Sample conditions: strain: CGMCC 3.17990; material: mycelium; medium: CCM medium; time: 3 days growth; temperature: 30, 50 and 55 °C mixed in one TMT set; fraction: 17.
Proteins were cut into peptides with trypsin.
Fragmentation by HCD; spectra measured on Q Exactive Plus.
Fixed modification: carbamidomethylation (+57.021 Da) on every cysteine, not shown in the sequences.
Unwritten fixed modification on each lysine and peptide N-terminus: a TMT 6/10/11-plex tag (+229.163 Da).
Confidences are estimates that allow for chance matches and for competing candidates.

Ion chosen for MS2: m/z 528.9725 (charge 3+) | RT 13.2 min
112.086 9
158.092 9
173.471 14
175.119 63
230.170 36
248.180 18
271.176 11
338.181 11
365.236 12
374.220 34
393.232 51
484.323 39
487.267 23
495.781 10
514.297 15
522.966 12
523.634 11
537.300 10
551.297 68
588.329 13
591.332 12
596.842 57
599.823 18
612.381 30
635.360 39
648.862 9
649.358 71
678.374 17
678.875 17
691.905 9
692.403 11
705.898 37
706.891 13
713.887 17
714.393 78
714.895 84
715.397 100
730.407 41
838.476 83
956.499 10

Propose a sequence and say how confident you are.
YPTRPEQPVLR
Probability correct: 0.99
Competing matches: n/a

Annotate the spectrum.
175.119 [y1], 484.323 [y4], 612.381 [y5], 838.476 [y7], 596.842 [y10 2+], 393.232 [b1], 591.332 [b3], 374.220 [b4 2+], 487.267 [b6 2+], 551.297 [b7 2+], 599.823 [b8 2+], 649.358 [b9 2+], 705.898 [b10 2+], 158.092 [y1-NH3], 271.176 [y2-NH3], 588.329 [y10-NH3 2+], 730.407 [b4-NH3], 956.499 [b6-NH3], 365.236 [a1], 522.966 [precursor-H2O 3+], 112.086 [immonium R-NH3], 230.170 [tag ion]

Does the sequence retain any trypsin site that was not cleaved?
Missed cleavages: none.

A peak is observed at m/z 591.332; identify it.
The ion b3 accounts for m/z 591.332: the first 3 residues (YPT), charge 1+.